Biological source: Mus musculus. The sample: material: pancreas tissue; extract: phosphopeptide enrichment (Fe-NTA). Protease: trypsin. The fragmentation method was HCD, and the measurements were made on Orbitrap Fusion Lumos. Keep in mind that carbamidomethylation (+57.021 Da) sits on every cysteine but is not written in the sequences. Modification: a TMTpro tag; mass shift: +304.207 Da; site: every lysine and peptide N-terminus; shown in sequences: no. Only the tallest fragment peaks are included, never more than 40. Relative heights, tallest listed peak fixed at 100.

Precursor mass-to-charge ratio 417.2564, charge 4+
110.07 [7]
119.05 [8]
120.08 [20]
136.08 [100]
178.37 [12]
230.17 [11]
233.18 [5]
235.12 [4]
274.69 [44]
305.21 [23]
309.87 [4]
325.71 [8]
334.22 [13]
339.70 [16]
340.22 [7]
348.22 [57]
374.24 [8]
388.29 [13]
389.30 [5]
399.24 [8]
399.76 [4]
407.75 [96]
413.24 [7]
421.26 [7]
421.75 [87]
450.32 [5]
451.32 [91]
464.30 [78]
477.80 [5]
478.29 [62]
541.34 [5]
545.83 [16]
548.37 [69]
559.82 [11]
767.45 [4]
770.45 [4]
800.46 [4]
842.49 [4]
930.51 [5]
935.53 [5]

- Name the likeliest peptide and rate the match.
  RPHFLYPK
Estimated confidence: 95%

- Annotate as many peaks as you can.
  {"H immonium": 110.07, "F immonium": 120.08, "Y immonium": 136.08, "int PH": 235.12, "y2++": 274.69, "tag ion": 305.21, "b3-NH3++": 339.70, "b3++": 348.22, "b4-NH3++": 413.24, "b4++": 421.75, "y1+": 451.32, "b5++": 478.29, "b2-NH3+": 541.34, "y2+": 548.37, "b6++": 559.82, "b4+": 842.49}

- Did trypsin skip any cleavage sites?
  Zero missed sites.

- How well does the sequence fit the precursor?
  The error is -2.8 ppm relative to the theoretical m/z of 417.2576.

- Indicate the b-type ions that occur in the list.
  b3, b4, b5 and b6.